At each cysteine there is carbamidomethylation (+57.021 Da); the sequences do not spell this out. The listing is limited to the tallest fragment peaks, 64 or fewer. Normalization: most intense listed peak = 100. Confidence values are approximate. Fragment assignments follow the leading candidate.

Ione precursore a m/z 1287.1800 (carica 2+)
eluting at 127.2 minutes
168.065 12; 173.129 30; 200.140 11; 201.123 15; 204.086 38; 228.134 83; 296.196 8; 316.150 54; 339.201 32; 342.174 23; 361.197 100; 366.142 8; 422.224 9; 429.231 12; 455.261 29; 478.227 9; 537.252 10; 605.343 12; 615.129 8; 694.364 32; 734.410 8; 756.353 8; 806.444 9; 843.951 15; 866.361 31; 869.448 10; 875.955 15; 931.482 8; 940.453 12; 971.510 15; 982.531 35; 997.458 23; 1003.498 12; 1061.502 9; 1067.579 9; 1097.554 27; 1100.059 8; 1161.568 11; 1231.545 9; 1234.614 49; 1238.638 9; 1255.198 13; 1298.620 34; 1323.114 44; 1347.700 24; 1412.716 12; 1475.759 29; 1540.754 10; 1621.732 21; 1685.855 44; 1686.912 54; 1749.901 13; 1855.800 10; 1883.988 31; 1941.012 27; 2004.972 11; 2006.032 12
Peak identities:
1161.568 y9
1298.620 y10 +H
1540.754 y12 +Q[+0.9840]I
875.955 y14²⁺ +PI
2006.032 y17 +GPT
1003.498 y17²⁺
228.134 b2 +IN
455.261 b4 +LN
1100.059 b19²⁺
605.343 y5-CH4SO
869.448 y7-CH4SO
982.531 y8-CH4SO
1347.700 y11-CH4SO
843.951 y14-CH4SO²⁺
971.510 y17-CH4SO²⁺
806.444 b8-NH3
200.140 a2
Top hit: INLNLGPTPIQ[+0.9840]IHDLTYM[+15.9949]FLSR (prob. 0.60) or INLNLGPTPIQIHDLTYM[+15.9949]FLSR with an M+1 precursor (prob. 0.15) or anything else (prob. 0.25)
Measured neutral mass: 2572.345 Da

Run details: The material is from Salmo salar. Experimental condition: material: blood plasma. Protease for the digest: trypsin. Acquisition was done on Q Exactive.